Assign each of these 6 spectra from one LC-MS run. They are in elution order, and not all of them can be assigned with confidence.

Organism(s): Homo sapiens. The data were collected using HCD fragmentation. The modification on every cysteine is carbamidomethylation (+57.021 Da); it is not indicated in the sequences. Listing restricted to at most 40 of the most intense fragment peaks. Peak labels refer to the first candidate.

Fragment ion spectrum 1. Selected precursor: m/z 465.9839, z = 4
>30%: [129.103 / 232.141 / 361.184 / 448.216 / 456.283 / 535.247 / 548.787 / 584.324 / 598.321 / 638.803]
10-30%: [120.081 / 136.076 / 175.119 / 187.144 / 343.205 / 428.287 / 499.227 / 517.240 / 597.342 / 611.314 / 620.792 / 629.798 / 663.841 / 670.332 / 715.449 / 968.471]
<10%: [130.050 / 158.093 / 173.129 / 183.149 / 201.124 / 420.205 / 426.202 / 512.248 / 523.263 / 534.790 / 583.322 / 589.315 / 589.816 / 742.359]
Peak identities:
| m/z | ion |
|---|---|
| 535.247 | y5 |
| 638.803 | y11^2 |
| 598.321 | b10^2 |
| 232.141 | y2 |
| 448.216 | y4 |
| 548.787 | b9^2 |
| 456.283 | b4 |
| 361.184 | y3 |
| 629.798 | y11-18^2 |
| 428.287 | a4 |
| 611.314 | int(PEREV) |
| 175.119 | y1 |
| 517.240 | y5-18 |
| 663.841 | b11^2 |
| 158.093 | y1-17 |
| 589.816 | b10-18^2 13C |
| 512.248 | int(EPER) |
| 589.315 | b10-18^2 |
| 742.359 | b13-17^2 |
| 426.202 | y11^3 |
Putative peptide: KVDLEPEREVMSSEGR (0.99)
Monoisotopic mass: 1859.9047 Da | Precursor error: +0.9 ppm | Organism: Homo sapiens

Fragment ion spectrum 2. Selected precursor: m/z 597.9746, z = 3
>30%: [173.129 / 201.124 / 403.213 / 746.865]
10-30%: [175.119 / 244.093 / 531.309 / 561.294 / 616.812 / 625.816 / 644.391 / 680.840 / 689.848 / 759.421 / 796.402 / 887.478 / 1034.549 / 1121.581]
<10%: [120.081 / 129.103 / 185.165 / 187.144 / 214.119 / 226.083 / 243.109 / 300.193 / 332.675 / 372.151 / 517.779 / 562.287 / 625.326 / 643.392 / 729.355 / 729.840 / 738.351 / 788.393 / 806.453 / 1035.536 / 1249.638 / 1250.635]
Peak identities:
| m/z | ion |
|---|---|
| 173.129 | a2 |
| 201.124 | b2 |
| 403.213 | y3 |
| 746.865 | y12^2 |
| 644.391 | y5 |
| 561.294 | y9^2 |
| 531.309 | y4 |
| 796.402 | y13^2 |
| 1121.581 | y9 |
| 680.840 | y11-18^2 |
| 887.478 | y7 |
| 759.421 | y6 |
| 175.119 | y1 |
| 1034.549 | y8 |
| 244.093 | int(NQ[+0.9840]) |
| 616.812 | y10-17^2 |
| 689.848 | y11^2 |
| 738.351 | y12-17^2 |
| 120.081 | Imm-F |
| 300.193 | b3 |
| 517.779 | y8^2 |
| 372.151 | int(NQ[+0.9840]Q) |
| 214.119 | int(VN) |
| 625.326 | y10^2 |
| 1249.638 | y10 |
Putative peptide: SLVNQ[+0.9840]QSFQDIKPMR (0.45) / SLVNQQ[+0.9840]SFQDIKPMR (0.45) / SLVN[+0.9840]QQSFQDIKPMR (0.05)

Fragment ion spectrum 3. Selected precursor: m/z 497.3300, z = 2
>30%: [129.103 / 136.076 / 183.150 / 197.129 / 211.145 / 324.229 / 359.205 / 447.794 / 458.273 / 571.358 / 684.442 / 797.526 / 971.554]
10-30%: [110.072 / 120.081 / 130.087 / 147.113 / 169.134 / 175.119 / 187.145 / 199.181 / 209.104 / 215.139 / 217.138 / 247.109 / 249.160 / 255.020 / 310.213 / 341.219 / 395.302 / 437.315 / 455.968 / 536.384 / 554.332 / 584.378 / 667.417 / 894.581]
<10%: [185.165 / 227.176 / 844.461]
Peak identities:
| m/z | ion |
|---|---|
| 571.358 | y5 |
| 684.442 | y6 |
| 458.273 | y4 |
| 797.526 | y7 |
| 211.145 | int(PL) |
| 183.150 | int(PL-28) |
| 197.129 | b2 |
| 447.794 | y8^2 |
| 359.205 | y3 |
| 324.229 | int(PLL) |
| 310.213 | b3 |
| 169.134 | a2 |
| 175.119 | y1 |
| 894.581 | y8 |
| 199.181 | int(LL-28) |
| 437.315 | int(PLLL) |
| 554.332 | y5-17 |
| 667.417 | y6-17 |
| 536.384 | b5 |
| 227.176 | int(LL) |
Putative peptide: VPLLLVSPR (0.99)
Monoisotopic mass: 992.6383 Da | Precursor error: +7.2 ppm

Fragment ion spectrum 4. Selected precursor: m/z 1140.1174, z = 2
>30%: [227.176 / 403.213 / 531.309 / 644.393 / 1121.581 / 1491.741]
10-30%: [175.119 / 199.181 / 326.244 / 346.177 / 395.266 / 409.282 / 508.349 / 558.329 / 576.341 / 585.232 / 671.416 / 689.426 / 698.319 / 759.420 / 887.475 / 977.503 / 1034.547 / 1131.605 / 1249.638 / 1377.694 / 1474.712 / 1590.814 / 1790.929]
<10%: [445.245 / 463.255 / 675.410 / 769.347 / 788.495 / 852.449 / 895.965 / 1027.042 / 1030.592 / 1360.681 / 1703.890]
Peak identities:
| m/z | ion |
|---|---|
| 403.213 | y3 |
| 644.393 | y5 |
| 1491.741 | y12 |
| 531.309 | y4 |
| 227.176 | b2 |
| 1121.581 | y9 |
| 1590.814 | y13 |
| 1249.638 | y10 |
| 326.244 | b3 |
| 576.341 | b5 |
| 689.426 | b6 |
| 977.503 | y16^2 |
| 1377.694 | y11 |
| 199.181 | a2 |
| 1131.605 | parent-17^2 |
| 759.420 | y6 |
| 175.119 | y1 |
| 558.329 | b5-18 |
| 887.475 | y7 |
| 1790.929 | y15 |
| 671.416 | b6-18 |
| 1034.547 | y8 |
| 1474.712 | y12-17 |
| 788.495 | b7 |
| 895.965 | y15^2 |
| 463.255 | int(LVYS) |
| 1703.890 | y14 |
| 1360.681 | y11-17 |
| 1030.592 | b9 |
| 852.449 | y14^2 |
Putative peptide: ILVYSLVNQQSFQDIKPMR (0.99)
Monoisotopic mass: 2278.2144 Da | Precursor error: +2.6 ppm

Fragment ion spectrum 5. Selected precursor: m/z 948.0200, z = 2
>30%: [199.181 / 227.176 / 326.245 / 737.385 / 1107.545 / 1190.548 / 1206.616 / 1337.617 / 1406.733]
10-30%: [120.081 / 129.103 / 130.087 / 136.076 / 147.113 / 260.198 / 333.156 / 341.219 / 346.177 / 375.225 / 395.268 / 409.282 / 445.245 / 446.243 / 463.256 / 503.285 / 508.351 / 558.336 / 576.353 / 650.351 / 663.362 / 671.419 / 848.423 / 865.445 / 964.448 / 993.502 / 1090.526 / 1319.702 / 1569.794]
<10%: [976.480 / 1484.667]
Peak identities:
| m/z | ion |
|---|---|
| 227.176 | b2 |
| 1107.545 | y9 |
| 1206.616 | y10 |
| 199.181 | a2 |
| 326.245 | b3 |
| 1406.733 | y12 |
| 737.385 | y6 |
| 1319.702 | y11 |
| 147.113 | y1 |
| 1569.794 | y13 |
| 650.351 | y5 |
| 865.445 | y7 |
| 260.198 | y2 |
| 993.502 | y8 |
| 375.225 | y3 |
| 558.336 | b5-18 |
| 503.285 | y4 |
| 136.076 | Imm-Y |
| 129.103 | y1-18 |
| 848.423 | y7-17 |
| 463.256 | int(LVYS) |
| 1090.526 | y9-17 |
| 130.087 | y1-17 |
| 120.081 | Imm-F |
| 671.419 | b6-18 |
| 976.480 | y8-17 |
Putative peptide: ILVYSLVNQQSFQDIK (0.99)
Monoisotopic mass: 1894.0200 Da | Precursor error: +2.9 ppm

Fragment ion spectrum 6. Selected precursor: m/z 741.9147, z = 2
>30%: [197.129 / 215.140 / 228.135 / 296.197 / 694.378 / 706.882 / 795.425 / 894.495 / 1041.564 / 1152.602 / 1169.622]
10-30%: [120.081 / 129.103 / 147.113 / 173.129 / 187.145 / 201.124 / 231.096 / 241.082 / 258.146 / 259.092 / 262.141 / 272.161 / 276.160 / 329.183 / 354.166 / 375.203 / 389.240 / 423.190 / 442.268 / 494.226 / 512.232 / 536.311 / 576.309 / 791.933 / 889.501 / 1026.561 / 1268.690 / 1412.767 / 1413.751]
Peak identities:
| m/z | ion |
|---|---|
| 1041.564 | y9 |
| 795.425 | y7 |
| 894.495 | y8 |
| 228.135 | int(VQ) |
| 694.378 | y6 |
| 215.140 | b2 |
| 296.197 | b3-18 |
| 1169.622 | y10 |
| 197.129 | b2-18 |
| 1152.602 | y10-17 |
| 187.145 | a2 |
| 576.309 | y10-18^2 |
| 375.203 | int(VQF) |
| 201.124 | int(TV) |
| 173.129 | int(TV-28) |
| 147.113 | y1 |
| 1268.690 | y11 |
| 536.311 | y4 |
| 329.183 | int(TVQ) |
| 120.081 | Imm-F |
| 442.268 | b4 |
| 129.103 | y1-18 |
| 389.240 | y3 |
| 258.146 | y2-18 |
Putative peptide: LTVQFVTGTFIEK (0.99)
Monoisotopic mass: 1481.8130 Da | Precursor error: +1.3 ppm